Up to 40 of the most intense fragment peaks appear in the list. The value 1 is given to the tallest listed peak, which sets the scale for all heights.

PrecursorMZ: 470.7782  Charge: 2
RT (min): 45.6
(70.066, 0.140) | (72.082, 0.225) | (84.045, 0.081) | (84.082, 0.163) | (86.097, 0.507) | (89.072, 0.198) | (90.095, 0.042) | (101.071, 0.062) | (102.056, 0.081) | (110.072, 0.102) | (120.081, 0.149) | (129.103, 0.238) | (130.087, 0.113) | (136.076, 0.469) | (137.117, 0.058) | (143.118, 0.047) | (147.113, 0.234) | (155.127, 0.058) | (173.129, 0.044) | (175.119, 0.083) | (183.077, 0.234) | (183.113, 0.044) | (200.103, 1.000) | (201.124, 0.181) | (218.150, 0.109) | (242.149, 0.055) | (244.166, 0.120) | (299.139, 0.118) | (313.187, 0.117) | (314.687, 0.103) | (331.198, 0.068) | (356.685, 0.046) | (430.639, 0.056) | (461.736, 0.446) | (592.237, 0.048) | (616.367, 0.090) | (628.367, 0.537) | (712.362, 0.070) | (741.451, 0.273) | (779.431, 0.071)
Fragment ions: 200.103 b2; 628.367 y6; 86.097 imm. L/I; 741.451 y7; 129.103 y1-H2O; 147.113 y1; 183.077 b2-NH3; 72.082 imm. V; 201.124 internal TV; 84.082 imm. K-NH3; 70.066 imm. P; 244.166 y2; 313.187 b3; 130.087 y1-NH3; 314.687 y6^2; 84.045 imm. Q-NH3; 331.198 y3; 101.071 imm. Q; 242.149 internal QL; 183.113 internal TV-H2O; 173.129 internal TV-CO
Ranking:
1. AQLPTVSPK (confident)
Modifications: none | Precursor error: +3.1 ppm | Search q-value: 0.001 | Organism: Drosophila melanogaster | Neutral mass: 939.542 Da | Residues the ladder does not order: A1-Q2, P4-V6

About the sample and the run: This one is from Drosophila melanogaster. Conditions of this sample: strain: S2R+; material: cells; silac mix: Hakai knockdown (heavy) vs lacZ control knockdown (light), forward. Protease for the digest: trypsin. The spectra come from Q Exactive Plus, and fragmentation was by HCD.